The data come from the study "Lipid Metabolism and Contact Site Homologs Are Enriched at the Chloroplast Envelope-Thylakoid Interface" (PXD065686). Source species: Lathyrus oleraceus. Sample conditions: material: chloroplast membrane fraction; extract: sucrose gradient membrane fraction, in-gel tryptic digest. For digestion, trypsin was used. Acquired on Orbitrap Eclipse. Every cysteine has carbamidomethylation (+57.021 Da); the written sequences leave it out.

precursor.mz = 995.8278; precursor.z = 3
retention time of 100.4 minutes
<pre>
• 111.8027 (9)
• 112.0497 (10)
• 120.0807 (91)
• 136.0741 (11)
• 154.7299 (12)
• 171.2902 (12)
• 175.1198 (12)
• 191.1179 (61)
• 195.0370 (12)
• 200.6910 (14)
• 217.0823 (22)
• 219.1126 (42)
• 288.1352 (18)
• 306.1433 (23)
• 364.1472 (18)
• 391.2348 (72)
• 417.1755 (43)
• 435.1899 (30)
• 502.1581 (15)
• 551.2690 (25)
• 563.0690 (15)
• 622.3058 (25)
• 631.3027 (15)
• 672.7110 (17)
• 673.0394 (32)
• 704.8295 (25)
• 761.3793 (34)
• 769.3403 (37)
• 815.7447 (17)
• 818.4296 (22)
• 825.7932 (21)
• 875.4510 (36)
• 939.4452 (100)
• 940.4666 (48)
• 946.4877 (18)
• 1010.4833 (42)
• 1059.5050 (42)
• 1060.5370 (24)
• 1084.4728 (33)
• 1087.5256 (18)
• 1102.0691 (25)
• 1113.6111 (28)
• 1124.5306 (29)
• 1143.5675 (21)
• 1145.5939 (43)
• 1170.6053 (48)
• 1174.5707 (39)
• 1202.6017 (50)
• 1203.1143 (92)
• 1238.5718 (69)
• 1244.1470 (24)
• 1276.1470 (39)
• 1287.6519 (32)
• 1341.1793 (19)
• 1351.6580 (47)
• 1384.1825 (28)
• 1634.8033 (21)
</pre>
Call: FASEFNSSGRPLN[Deamidated]ILINNAGIM[Oxidation]ACPFK
How sure: 75%
Also possible: FASEFN[Deamidated]SSGRPLNILINNAGIM[Oxidation]ACPFK (confidence 10%)
Ion assignments for the leading candidate:
  120.0807 Imm-F
  191.1179 a2
  217.0823 internal SE
  219.1126 b2
  288.1352 b3-H2O
  306.1433 b3
  391.2348 y3
  417.1755 b4-H2O
  435.1899 b4
  551.2690 y4
  622.3058 y5
  704.8295 b13^2
  761.3793 b14^2
  769.3403 y6
  818.4296 y7-CH4SO
  875.4510 y8-CH4SO
  939.4452 y8
  946.4877 y9-CH4SO
  1010.4833 y9
  1102.0691 y20^2
  1124.5306 y10
  1145.5939 y21^2
  1174.5707 y11-CH4SO
  1202.6017 y22^2
  1238.5718 y11
  1244.1470 y23-CH4SO^2
  1276.1470 y23^2
  1287.6519 y12-CH4SO
  1351.6580 y12
  1384.1825 y25^2
  1634.8033 b15